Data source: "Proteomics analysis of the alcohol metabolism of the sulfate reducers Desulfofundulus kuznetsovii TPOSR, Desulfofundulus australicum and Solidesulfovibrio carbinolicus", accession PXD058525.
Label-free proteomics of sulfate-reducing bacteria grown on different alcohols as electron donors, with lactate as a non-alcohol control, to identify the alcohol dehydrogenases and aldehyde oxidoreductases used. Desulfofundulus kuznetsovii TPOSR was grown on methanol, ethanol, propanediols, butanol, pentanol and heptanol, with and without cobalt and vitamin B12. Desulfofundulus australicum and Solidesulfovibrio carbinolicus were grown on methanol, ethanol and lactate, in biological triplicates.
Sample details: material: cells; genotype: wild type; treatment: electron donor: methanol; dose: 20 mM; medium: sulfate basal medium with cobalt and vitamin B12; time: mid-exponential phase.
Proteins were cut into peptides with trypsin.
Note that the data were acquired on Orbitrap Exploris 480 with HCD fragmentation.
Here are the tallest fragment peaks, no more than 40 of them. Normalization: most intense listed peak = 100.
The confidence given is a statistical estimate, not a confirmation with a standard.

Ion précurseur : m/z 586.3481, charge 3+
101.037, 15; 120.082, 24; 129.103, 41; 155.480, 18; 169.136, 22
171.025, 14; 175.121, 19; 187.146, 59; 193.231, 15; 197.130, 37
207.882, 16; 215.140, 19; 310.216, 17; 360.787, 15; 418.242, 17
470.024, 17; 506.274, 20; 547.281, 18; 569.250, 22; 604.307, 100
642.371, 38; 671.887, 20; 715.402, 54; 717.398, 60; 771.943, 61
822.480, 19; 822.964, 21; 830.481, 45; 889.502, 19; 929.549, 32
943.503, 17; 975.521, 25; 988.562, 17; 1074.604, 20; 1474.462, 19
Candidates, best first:
- LTLSGIDKVLLGETAAR (0.99)
Error: +7.4 ppm
Neutral mass: 1756.022 Da
Order taken from the database: G5-K8, T14-A16
Fragment assignments:
| m/z | ion |
|---|---|
| 175.12 | y1 |
| 418.24 | y4 |
| 547.28 | y5 |
| 604.31 | y6 |
| 717.40 | y7 |
| 830.48 | y8 |
| 929.55 | y9 |
| 671.89 | y13^2 |
| 715.40 | y14^2 |
| 771.94 | y15^2 |
| 822.48 | y16^2 |
| 215.14 | b2 |
| 197.13 | b2-18 |
| 310.22 | b3-18 |
| 187.15 | a2 |